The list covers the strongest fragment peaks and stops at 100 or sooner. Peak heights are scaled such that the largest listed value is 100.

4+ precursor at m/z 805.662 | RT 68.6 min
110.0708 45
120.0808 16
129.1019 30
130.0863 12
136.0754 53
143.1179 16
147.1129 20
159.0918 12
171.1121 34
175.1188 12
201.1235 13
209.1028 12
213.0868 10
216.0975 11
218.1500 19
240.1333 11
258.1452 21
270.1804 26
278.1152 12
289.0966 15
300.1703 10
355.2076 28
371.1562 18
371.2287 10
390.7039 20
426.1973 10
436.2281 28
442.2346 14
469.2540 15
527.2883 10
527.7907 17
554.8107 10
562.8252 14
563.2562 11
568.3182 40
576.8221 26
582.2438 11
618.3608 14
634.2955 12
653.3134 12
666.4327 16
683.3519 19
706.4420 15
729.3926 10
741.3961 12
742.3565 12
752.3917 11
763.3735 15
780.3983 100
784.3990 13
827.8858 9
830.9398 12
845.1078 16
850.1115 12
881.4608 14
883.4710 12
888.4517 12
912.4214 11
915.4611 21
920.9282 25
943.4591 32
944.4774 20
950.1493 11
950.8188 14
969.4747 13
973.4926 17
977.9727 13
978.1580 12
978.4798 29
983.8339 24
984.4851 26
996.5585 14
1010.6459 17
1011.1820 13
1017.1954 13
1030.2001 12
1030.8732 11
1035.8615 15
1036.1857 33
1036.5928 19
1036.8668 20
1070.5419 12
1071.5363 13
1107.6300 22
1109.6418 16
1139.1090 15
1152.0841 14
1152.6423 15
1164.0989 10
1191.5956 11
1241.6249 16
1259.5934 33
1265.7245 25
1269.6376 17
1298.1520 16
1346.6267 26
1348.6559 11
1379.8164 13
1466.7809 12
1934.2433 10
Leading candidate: LGVTANDVK(+42.01)NVIIWGNHSSTQYPDVNHAK - very likely, 85%; else (+42.01)-LGVTANDVKNVIIWGNHSSTQYPDVNHAK - long shot, 15%
These differ only in where the modification sits.
Modifications: acetylation on K9 | Source protein: Malate dehydrogenase, cytoplasmic (MDH1, P40925) | Location: 171-199 | Neutral mass: 3218.619 Da
Assignments (top candidate):
| m/z | ion |
|---|---|
| 110.0708 | immonium H |
| 129.1019 | y1-H2O |
| 130.0863 | y1-NH3 |
| 136.0754 | immonium Y |
| 143.1179 | a2 |
| 147.1129 | y1 |
| 159.0918 | immonium W |
| 171.1121 | b2 |
| 201.1235 | y2-NH3 |
| 209.1028 | internal HA |
| 213.0868 | internal PD |
| 218.1500 | y2 |
| 240.1333 | internal GVT-H2O |
| 258.1452 | internal GVT |
| 270.1804 | b3 |
| 300.1703 | internal IW |
| 355.2076 | y3 |
| 371.2287 | b4 |
| 390.7039 | y7^2 |
| 426.1973 | internal PDVN |
| 469.2540 | y4 |
| 563.2562 | internal PDVNH |
| 568.3182 | y5 |
| 634.2955 | internal PDVNHA |
| 653.3134 | b7-H2O |
| 683.3519 | y6 |
| 742.3565 | y13^2 |
| 752.3917 | b8-H2O |
| 763.3735 | y7-NH3 |
| 780.3983 | y7 |
| 827.8858 | y15^2 |
| 912.4214 | y16-NH3^2 |
| 920.9282 | y16^2 |
| 943.4591 | y8 |
| 1017.1954 | y27^3 |
| 1036.1857 | y28^3 |
| 1071.5363 | y9 |
| 1259.5934 | y11 |
| 1346.6267 | y12 |
| 1379.8164 | b13 |

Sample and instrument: This one is from Homo sapiens. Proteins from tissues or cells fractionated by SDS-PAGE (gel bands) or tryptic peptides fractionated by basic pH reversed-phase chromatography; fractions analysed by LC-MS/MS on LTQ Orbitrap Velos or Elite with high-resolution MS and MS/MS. Sample details: clinical group: histologically normal; time: adult; material: CD8+ T cells; extract: SDS-PAGE gel protein fractionation; method: gel fractionation, LTQ Orbitrap Elite; fraction: 17. Digest: trypsin. Precursor fragmentation: HCD.